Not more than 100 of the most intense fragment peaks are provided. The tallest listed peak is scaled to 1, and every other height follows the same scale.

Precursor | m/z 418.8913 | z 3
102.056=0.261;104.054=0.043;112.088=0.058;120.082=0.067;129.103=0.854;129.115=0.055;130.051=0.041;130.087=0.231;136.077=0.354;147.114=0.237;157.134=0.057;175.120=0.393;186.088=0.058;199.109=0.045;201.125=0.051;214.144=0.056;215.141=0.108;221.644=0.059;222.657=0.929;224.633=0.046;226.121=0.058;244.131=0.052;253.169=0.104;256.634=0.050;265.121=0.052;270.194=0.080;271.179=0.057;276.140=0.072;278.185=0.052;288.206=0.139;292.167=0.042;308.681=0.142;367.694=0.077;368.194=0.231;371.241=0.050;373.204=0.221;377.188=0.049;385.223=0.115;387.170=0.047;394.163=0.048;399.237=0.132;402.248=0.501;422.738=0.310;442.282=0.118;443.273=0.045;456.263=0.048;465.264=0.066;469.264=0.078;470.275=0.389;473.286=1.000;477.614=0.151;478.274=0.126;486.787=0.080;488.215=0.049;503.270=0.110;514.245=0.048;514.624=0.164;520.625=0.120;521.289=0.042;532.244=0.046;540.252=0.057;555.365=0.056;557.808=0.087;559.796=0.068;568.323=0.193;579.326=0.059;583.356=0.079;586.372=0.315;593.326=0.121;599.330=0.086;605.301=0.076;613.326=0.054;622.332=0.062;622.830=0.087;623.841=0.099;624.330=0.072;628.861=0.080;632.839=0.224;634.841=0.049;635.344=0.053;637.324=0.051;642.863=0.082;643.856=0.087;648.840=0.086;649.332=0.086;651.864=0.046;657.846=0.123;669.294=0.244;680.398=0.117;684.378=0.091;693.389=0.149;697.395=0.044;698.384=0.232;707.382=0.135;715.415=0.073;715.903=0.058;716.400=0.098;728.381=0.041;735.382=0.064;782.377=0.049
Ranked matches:
#1 M[Oxidation]KTYELANLR (0.99)
Mods: oxidation on M1 | Formula: C54H91N15O17S | Share of listed intensity explained: 32% | Protein: Elongation factor G (DEACI_2069, A0A8S0VWZ4) | Location: 1-10 | Precursor neutral mass: 1253.652 Da | Stretches of unproven order: M1-K2
Identified fragments:
y1 175.120
y2 288.206
y3 402.248
y4 473.286
y5 586.372
y6 715.415
b2 276.140
b3 377.188
b4 540.252
b5 669.294
b6 782.377
y2-H2O 270.194
y2-NH3 271.179
y3-NH3 385.223
y4-NH3 456.263
y6-NH3 698.384
b5-CH4SO 605.301
int TYE 394.163
immonium E 102.056
immonium M 104.054
immonium R-NH3 112.088
immonium R 129.115
immonium Y 136.077

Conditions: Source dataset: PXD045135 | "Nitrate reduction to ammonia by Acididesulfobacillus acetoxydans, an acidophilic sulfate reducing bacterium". Sample: Acididesulfobacillus acetoxydans. Sample details: strain: DSM 29876; material: cells; medium: anoxic basal medium with glycerol and yeast extract; time: mid-exponential phase; treatment: nitrate as electron acceptor (20 mM nitrate). Proteins were proteolysed with trypsin. For these measurements the instrument was Orbitrap Exploris 480 and fragmentation was done by HCD.